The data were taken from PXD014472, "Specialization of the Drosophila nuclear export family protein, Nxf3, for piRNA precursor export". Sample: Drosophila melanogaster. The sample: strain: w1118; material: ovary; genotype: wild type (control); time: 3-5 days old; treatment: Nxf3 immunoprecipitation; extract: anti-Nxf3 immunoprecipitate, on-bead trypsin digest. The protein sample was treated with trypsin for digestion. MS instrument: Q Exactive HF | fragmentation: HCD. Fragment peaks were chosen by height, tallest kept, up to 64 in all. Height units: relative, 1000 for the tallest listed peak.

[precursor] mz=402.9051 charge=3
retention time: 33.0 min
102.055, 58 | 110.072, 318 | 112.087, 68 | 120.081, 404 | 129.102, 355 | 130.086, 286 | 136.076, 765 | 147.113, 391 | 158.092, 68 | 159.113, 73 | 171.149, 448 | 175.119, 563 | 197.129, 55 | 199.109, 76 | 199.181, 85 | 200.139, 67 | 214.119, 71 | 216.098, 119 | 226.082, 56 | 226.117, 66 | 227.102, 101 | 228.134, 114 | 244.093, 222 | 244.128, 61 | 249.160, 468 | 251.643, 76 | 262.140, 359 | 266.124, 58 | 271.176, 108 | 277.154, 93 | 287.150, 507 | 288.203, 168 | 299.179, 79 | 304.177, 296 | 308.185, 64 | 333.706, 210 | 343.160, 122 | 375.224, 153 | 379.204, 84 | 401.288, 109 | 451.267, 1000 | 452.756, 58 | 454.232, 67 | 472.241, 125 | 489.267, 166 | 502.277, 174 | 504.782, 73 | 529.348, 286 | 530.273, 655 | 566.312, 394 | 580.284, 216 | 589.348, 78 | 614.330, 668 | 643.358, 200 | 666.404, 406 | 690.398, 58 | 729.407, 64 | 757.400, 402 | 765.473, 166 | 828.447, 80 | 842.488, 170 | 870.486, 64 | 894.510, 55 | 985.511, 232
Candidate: VVNEVHQLLR
Estimated confidence: 99%
Modifications: none; Formula: C53H91N17O15; Calculated monoisotopic mass: 1205.6881 Da; Explained intensity: 24%; Bond coverage: 8 of 9; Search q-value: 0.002; Measured neutral mass: 1205.693 Da; Termini: one end was not made by the enzyme; Stretches of unproven order: none
Assigned peaks: 102.055: imm. E | 110.072: imm. H | 112.087: imm. R-NH3 | 158.092: y(1)-NH3+ | 171.149: a(2)+ | 175.119: y(1)+ | 271.176: y(2)-NH3+ | 288.203: y(2)+ | 333.706: y(5)++ | 343.160: int VNE | 401.288: y(3)+ | 504.782: y(8)++ | 529.348: y(4)+ | 666.404: y(5)+ | 765.473: y(6)+ | 894.510: y(7)+